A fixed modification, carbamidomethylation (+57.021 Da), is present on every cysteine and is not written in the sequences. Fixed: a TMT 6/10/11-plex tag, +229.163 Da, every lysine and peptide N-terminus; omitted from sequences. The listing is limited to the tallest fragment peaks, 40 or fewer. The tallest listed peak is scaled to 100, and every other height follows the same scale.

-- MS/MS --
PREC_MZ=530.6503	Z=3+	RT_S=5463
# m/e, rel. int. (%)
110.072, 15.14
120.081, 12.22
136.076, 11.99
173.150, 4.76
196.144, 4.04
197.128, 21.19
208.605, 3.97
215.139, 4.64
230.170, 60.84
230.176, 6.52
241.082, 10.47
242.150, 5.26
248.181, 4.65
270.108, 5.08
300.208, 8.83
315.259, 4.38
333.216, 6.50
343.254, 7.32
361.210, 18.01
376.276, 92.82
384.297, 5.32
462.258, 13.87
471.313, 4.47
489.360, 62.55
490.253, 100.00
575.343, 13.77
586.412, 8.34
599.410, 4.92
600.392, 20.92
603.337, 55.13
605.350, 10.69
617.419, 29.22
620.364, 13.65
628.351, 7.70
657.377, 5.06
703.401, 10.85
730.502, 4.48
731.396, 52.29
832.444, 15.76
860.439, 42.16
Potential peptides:
- MELQEIQLK	favoured, 65%
- MEIQEIQLK	outside chance, 30%
I/L variants: identical fragment masses.
Measured neutral mass: 1588.929 Da
Labelled peaks for the leading candidate: 490.25 b2, 376.28 y1, 489.36 y2, 230.17 intact tag, 603.34 b3, 731.40 b4, 860.44 b5, 617.42 y3, 600.39 y3-NH3, 361.21 b1, 832.44 a5, 462.26 a2, 575.34 a3, 703.40 a4, 333.22 a1, 242.15 int. LQ, 599.41 y3-H2O, 730.50 y4

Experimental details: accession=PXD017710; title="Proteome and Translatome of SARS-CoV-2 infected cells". Species of origin: Homo sapiens. Sample conditions: run type: fraction series; material: cells; fraction: 5. The protease here was trypsin. Setup: Q Exactive HF, HCD.